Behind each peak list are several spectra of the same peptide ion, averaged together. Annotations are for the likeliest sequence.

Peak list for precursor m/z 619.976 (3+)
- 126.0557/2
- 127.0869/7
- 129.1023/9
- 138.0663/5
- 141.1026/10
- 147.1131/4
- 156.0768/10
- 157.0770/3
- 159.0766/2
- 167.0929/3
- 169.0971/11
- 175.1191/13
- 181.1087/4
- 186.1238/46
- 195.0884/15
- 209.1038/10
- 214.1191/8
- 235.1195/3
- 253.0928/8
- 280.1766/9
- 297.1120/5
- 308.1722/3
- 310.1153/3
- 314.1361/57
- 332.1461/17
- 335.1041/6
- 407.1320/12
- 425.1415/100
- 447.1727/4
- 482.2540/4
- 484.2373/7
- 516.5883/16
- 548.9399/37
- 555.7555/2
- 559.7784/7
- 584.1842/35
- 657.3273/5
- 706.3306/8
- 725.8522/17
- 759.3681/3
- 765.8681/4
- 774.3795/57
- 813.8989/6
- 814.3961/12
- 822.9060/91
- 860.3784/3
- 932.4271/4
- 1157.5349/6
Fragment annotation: y1 at 175.1191, a2 at 186.1238, b2 at 214.1191, internal PH at 235.1195, y13^3 at 516.5883, y14^3 at 548.9399, y11^2 at 657.3273, y6 at 706.3306, y12^2 at 725.8522, y13-NH3^2 at 765.8681, y13^2 at 774.3795, y14-H2O^2 at 813.8989, y14-NH3^2 at 814.3961, y14^2 at 822.9060, y8 at 932.4271, y10 at 1157.5349
Ranking:
#1 NVPPHRPQPEANSMQR [99%]
Theoretical neutral mass: 1856.9064 Da; Share of listed intensity explained: 47%; Bond coverage: 8 of 15; Residues the ladder does not order: N1-V2, P7-Q8, P9-E10, A11-Q15

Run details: Sample: Escherichia coli. Fragmentation by HCD.